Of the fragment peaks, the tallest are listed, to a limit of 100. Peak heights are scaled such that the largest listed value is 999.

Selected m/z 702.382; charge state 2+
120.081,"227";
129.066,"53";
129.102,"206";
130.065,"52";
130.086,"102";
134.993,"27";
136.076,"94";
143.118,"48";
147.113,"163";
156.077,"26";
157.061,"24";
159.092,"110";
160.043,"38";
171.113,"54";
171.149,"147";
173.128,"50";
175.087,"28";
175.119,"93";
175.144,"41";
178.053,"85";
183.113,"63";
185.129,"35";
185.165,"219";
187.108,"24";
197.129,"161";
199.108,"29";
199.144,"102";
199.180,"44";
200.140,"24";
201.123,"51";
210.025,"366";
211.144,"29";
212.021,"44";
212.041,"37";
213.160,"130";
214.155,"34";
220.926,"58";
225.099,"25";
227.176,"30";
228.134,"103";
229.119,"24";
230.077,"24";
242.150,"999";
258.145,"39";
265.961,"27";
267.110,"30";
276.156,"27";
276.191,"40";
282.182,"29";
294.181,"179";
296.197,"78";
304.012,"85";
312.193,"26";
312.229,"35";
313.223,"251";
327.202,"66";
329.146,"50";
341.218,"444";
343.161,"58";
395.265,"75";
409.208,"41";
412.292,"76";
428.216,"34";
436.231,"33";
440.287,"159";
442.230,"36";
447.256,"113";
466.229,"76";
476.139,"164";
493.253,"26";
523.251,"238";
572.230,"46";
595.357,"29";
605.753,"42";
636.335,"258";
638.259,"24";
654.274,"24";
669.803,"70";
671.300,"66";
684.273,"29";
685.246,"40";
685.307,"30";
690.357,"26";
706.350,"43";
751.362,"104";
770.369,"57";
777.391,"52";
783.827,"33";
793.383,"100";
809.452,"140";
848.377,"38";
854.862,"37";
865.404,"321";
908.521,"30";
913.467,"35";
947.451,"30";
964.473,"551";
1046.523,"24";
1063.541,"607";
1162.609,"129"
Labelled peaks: 147.113: y1 | 294.181: y2 | 409.208: y3 | 466.229: y4 | 523.251: y5 | 636.335: y6 | 751.362: y7 | 865.404: y8 | 964.473: y9 | 1063.541: y10 | 1162.609: y11 | 129.066: b2 | 242.150: b3 | 341.218: b4 | 440.287: b5 | 129.102: y1-H2O | 130.086: y1-NH3 | 848.377: y8-NH3 | 947.451: y9-NH3 | 1046.523: y10-NH3 | 214.155: a3 | 313.223: a4 | 412.292: a5 | 143.118: int(LG-CO) | 171.113: int(LG) | 171.149: int(VV-CO) | 185.129: int(AL) | 185.165: int(LV-CO) | 199.144: int(VV) | 201.123: int(DL-CO) | 213.160: int(LV) | 228.134: int(LGG) | 229.119: int(DL) | 230.077: int(ND) | 312.229: int(LVV) | 329.146: int(VND) | 343.161: int(NDL) | 428.216: int(VVND) | 442.230: int(VNDL) | 120.081: immonium F
Assignment: GALVVVNDLGGDFK
Probability: 99%
Formula: C63H102N16O20 | Calculated mass: 1402.7456 Da | Explained intensity: 65% | Bond coverage: 12 of 13 | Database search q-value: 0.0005 | Protein: Peroxisomal multifunctional enzyme type 2 (HSD17B4, P51659) | Position in protein: 33-46 | Neutral mass: 1402.749 Da

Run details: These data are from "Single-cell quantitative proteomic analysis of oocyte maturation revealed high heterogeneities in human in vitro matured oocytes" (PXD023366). The sample was sourced from Homo sapiens. Single-cell label-free proteomics compared human oocytes at the germinal vesicle (immature) stage with metaphase II oocytes matured in vitro or in vivo, to describe protein changes during maturation and heterogeneity of in vitro matured oocytes. Several oocytes were often taken from the same donor. Sample details: material: oocyte (single cell); time: metaphase II; treatment: in vivo maturation. Enzyme used for proteolysis: trypsin. These are HCD spectra acquired on Q Exactive HF.